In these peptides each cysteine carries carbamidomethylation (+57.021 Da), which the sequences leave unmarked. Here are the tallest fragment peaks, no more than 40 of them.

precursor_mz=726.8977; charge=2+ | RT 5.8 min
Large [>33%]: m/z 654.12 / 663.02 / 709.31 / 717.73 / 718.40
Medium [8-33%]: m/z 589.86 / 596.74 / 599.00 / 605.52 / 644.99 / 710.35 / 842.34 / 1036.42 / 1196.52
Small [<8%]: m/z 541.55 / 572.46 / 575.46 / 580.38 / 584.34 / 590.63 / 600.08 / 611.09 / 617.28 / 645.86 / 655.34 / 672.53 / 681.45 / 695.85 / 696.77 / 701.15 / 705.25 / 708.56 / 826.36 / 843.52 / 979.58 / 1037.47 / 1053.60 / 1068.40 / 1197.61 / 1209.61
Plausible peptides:
  KKCGHTNNLRPK	99%
Formula: C60H105N23O17S | Precursor error: +2.0 ppm | Matched intensity: 58% | Backbone bonds with an ion: 7 of 11 | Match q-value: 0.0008 | Precursor neutral mass: 1451.781 Da | Residues the ladder does not order: C3-G4, T6-N7, N8-L9, P11-K12
Marked peaks: 589.86 = y(10)-H2O++, 599.00 = y(10)++, 605.52 = b(10)++, 611.09 = b(5), 644.99 = b(11)-H2O++, 654.12 = b(11)++ or y(11)-H2O++, 663.02 = y(11)++, 717.73 = p-H2O++, 826.36 = b(7), 842.34 = y(7), 843.52 = y(7) isotope, 979.58 = y(8), 1036.42 = y(9) or b(9)-NH3, 1053.60 = b(9), 1196.52 = y(10), 1197.61 = y(10) isotope, 1209.61 = b(10)

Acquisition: The biological material was derived from Homo sapiens. Proteins were digested with trypsin. Instrument used: LTQ Orbitrap Velos. Fragment m/z values are accurate only to about 0.5.